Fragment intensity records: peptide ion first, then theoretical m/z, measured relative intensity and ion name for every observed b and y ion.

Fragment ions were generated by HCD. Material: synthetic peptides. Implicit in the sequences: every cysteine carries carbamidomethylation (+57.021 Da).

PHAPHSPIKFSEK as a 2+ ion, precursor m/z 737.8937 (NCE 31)
147.113 3 y(1)
235.119 100 b(2)
276.155 3 y(2)
306.156 29 b(3)
363.187 8 y(3)
419.222 1 b(8)^2+
483.269 1 b(9)^2+
510.256 8 y(4)
536.793 5 y(9)^2+
540.268 3 b(5)
556.804 1 b(10)^2+
585.319 7 y(10)^2+
600.320 2 b(11)^2+
620.838 11 y(11)^2+
627.300 4 b(6)
638.351 5 y(5)
664.841 8 b(12)^2+
689.367 14 y(12)^2+
837.437 3 b(8)
848.488 13 y(7)
935.520 11 y(8)
965.532 3 b(9)
1072.579 7 y(9)
1112.600 3 b(10)
1169.631 56 y(10)
1199.632 1 b(11)
1240.668 19 y(11)
1328.675 2 b(12)

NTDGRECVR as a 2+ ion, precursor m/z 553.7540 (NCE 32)
175.119 18 y(1)
216.098 7 b(2)
274.187 2 y(2)
331.125 1 b(3)
388.695 100 y(6)^2+
434.218 7 y(3)
446.209 6 y(7)^2+
496.733 3 y(8)^2+
544.247 2 b(5)
563.261 9 y(4)
673.290 3 b(6)
833.321 3 b(7)
932.389 6 b(8)

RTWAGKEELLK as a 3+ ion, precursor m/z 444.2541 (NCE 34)
147.113 86 y(1)
222.621 5 b(3)^2+
258.156 14 b(2)
260.197 34 y(2)
350.698 3 b(6)^2+
373.281 15 y(3)
380.234 6 y(6)^2+
408.745 9 y(7)^2+
415.219 36 b(7)^2+
479.741 67 b(8)^2+
502.324 18 y(4)
515.273 57 b(4)
536.283 36 b(9)^2+
572.294 100 b(5)
592.825 7 b(10)^2+
631.366 41 y(5)
700.389 29 b(6)
759.461 8 y(6)
816.483 17 y(7)
829.432 10 b(7)
887.520 5 y(8)
958.474 12 b(8)
1071.558 5 b(9)